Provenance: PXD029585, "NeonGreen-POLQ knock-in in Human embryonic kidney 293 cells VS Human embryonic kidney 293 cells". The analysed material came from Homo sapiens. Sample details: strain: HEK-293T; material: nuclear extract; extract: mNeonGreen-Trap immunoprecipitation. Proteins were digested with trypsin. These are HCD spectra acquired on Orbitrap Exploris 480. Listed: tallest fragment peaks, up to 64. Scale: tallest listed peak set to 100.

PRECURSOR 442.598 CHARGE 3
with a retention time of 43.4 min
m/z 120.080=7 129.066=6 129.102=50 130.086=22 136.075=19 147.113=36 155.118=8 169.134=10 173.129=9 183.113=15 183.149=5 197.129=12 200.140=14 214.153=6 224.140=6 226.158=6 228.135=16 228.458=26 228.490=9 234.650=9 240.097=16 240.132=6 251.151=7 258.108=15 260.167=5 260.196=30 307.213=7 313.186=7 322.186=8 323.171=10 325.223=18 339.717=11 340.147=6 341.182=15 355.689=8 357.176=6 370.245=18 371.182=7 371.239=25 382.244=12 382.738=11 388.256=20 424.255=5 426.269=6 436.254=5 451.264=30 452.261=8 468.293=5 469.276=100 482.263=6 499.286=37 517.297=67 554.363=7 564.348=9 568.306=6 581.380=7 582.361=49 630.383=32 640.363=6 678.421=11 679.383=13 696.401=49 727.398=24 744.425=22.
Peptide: KPVGSLNIEQLK [99%]
Molecular formula: C59H104N16O18
Backbone bonds with an ion: 10 of 11
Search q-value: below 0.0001
Source protein: Cytoskeleton-associated protein 2-like (CKAP2L, Q8IYA6)
Species: Homo sapiens
Measured neutral mass: 1324.772 Da
Order not fixed by the main ion series: K1-P2
Peak identities: 469.276 = b5, 517.297 = y4, 129.102 = y1-H2O, 582.361 = b6, 696.401 = b7, 499.286 = y4-H2O, 147.113 = y1, 630.383 = y5, 260.196 = y2, 451.264 = b5-H2O, 727.398 = y6-NH3, 744.425 = y6, 130.086 = y1-NH3, 388.256 = y3, 370.245 = y3-H2O, 325.223 = b3, 240.097 = int EQ-H2O, 228.135 = int LN, 341.182 = int PVGS, 183.113 = b4-NH3++, 258.108 = int EQ, 200.140 = int LN-CO, 679.383 = b7-NH3, 197.129 = int PV, 382.244 = b4, 169.134 = int PV-CO, 564.348 = b6-H2O, 307.213 = b3-H2O, 554.363 = a6, 226.158 = b2, 568.306 = int PVGSLN, 357.176 = int NIE